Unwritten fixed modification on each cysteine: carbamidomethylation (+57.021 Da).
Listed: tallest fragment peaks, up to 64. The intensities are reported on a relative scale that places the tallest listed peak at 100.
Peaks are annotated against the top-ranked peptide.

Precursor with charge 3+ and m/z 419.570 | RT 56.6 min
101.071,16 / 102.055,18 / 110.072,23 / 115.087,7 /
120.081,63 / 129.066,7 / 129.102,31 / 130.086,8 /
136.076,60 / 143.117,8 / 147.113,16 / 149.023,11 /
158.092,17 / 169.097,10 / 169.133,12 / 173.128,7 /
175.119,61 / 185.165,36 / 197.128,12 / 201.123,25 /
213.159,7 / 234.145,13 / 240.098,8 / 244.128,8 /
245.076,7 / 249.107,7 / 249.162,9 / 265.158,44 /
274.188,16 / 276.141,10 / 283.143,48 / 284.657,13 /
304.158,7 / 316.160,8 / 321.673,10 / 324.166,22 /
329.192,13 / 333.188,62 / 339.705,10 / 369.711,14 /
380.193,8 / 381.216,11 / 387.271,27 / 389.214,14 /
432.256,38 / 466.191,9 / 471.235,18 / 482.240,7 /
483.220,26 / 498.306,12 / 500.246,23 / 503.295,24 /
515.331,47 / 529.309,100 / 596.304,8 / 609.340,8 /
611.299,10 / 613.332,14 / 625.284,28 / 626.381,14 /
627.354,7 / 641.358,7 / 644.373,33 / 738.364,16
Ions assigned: Q immonium at 101.071; E immonium at 102.055; y1-NH3 at 158.092; y1 at 175.119; b2 at 244.128; y2 at 274.188; y3 at 387.271; b4-H2O at 482.240; b4-NH3 at 483.220; y4-NH3 at 498.306; b4 at 500.246; y4 at 515.331; b5-NH3 at 596.304; b5 at 613.332; y5 at 644.373
Peptide call: KDQQIEQLVR [firm]
Calculated monoisotopic mass: 1255.6884 Da
Explained intensity: 26%
Bonds covered: 7 of 9
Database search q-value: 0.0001
Protein match: Inactive rhomboid protein 2 (Rhbdf2, Q80WQ6)
Position in protein: 451-460
Taxon: Mus musculus
Neutral mass: 1255.688 Da

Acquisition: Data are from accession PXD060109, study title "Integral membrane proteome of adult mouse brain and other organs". The sample was prepared from Mus musculus. Experimental condition: genotype: wild type; material: spleen; extract: integral membrane fraction (carbonate-extracted); time: adult. Protein cleavage by trypsin.